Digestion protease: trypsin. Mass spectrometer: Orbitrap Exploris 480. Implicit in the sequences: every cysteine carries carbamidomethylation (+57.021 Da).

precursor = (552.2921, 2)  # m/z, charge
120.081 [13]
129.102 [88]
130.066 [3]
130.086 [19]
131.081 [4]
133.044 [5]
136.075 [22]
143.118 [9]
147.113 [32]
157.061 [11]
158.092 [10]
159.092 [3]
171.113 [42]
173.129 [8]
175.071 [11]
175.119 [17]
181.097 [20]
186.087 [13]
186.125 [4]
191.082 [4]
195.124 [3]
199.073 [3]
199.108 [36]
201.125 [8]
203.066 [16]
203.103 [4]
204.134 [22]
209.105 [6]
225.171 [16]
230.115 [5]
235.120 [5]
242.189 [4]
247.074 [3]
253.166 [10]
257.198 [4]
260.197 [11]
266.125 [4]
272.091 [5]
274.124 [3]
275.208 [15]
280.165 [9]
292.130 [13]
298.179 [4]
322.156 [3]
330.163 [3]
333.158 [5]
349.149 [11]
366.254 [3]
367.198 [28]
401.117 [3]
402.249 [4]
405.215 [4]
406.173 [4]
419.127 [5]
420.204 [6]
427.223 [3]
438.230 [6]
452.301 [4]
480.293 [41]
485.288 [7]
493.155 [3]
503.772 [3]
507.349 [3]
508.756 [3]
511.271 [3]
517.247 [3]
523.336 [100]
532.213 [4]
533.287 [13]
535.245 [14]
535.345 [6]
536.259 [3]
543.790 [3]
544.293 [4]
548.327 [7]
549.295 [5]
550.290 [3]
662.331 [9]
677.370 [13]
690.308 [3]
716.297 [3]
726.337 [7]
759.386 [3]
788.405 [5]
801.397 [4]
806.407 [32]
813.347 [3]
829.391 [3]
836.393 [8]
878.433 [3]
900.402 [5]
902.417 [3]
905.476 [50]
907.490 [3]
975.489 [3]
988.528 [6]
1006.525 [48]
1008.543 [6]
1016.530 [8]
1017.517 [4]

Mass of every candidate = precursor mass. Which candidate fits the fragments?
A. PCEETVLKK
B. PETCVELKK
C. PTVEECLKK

Result: C, PTVEECLKK.

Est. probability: 99%
Peak assignments: y1-H2O = 129.102, y1-NH3 = 130.086, imm C(cam) = 133.044, y1 = 147.113, a2 = 171.113, b2-H2O = 181.097, b2 = 199.108, y2-H2O = 257.198, y2 = 275.208, b3-H2O = 280.165, b3 = 298.179, internal EEC-H2O = 401.117, internal EEC = 419.127, b4 = 427.223, y8^2+ = 503.772, internal EECL = 532.213, prec-NH3^2+ = 543.790, prec-NH3^2+ 13C = 544.293, y4 = 548.327, y5 = 677.370, b6 = 716.297, y6-H2O = 788.405, y6 = 806.407, b7 = 829.391, y7 = 905.476, y8-H2O = 988.528, y8 = 1006.525